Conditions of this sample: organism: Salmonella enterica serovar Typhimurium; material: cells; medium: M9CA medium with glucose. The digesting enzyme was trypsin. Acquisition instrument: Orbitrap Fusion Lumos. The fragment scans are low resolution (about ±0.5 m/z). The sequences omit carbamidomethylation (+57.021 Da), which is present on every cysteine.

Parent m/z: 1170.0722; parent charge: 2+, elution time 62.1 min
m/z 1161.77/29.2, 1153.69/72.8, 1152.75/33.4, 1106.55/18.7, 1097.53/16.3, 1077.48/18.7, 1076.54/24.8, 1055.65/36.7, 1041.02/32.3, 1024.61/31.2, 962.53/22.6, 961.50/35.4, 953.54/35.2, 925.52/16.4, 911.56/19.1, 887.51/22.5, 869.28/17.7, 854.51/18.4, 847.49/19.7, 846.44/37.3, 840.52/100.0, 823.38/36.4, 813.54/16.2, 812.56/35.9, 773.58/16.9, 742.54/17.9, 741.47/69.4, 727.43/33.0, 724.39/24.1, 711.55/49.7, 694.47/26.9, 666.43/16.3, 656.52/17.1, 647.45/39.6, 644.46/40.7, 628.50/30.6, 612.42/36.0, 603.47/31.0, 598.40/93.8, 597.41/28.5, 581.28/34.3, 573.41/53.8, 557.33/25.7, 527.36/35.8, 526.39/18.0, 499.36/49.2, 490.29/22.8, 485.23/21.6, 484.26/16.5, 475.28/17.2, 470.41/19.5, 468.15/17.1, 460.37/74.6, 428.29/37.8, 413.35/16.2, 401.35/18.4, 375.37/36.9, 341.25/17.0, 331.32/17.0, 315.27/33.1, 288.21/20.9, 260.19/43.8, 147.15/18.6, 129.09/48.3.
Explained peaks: {"y1-H2O": 129.09, "y1": 147.15, "y2": 260.19, "b3": 341.25, "y3": 375.37, "b4": 470.41, "y4": 490.29, "b5": 557.33, "y5": 603.47, "b6": 628.50, "b7-NH3": 724.39, "b7": 741.47, "b7 13C": 742.54, "b8": 812.56, "b8 13C": 813.54, "y8": 846.44, "y8 13C": 847.49, "b18 2+": 925.52, "y9": 961.50, "y9 13C": 962.53, "y10": 1076.54, "y10 13C": 1077.48}
Interpretation: KVLESAIANAEHN(deam)DGADIDDLK (confidence 95%)
Mods: deamidation on N13
Molecular formula: C98H159N27O39
Precursor error: +0.4 ppm
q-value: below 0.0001
Stretches of unproven order: K1-L3, N9-H12, G15-D17